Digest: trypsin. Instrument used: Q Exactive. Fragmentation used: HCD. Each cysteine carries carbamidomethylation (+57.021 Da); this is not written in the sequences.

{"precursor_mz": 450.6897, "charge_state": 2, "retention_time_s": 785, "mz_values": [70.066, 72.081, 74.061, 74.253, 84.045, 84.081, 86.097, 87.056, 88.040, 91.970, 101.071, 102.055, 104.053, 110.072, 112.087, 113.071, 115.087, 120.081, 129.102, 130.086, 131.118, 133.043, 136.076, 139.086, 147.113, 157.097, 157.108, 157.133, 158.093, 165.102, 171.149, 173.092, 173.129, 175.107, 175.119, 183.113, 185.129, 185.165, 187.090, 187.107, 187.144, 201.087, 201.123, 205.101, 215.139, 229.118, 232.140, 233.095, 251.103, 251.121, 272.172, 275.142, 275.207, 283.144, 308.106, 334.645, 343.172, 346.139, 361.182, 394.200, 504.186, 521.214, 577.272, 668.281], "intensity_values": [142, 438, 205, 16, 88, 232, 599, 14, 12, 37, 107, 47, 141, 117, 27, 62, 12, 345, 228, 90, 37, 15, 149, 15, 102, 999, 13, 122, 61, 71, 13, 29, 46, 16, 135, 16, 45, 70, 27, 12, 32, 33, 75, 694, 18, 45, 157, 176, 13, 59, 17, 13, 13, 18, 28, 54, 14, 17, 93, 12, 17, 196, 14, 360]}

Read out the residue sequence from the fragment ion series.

The precursor ion at m/z 450.6897 carries charge 2+, so its neutral mass is 899.365 Da.

y ions in order from the C-terminus, measured from water plus a proton (19.018):
y1 175.119: +156.101 = R
y2 232.140: +57.021 = G
y3 361.182: +129.042 = E
y4 521.214: +160.032 = C(+57.02)
y5 668.281: +147.067 = F
From the last y ion to the intact peptide (MH+): 232.09 = maybe M + T; order not shown

Combined: <232.09>FCEGR. These steps give only the mass of each gap.

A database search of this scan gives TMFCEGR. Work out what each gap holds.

TM accounts for the 232.09 gap (calc. 232.088).
The whole peptide comes to 899.363 Da, against 899.365 measured.

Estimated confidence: 0.99
Peak labels:
74.061	a1
84.045	E-H2O immonium
102.055	E immonium
104.053	M immonium
112.087	R-NH3 immonium
120.081	F immonium
133.043	C(cam) immonium
157.108	y1-H2O
158.093	y1-NH3
175.119	y1
205.101	a2
232.140	y2
233.095	b2
334.645	y5²⁺
343.172	y3-H2O
361.182	y3
504.186	y4-NH3
521.214	y4
668.281	y5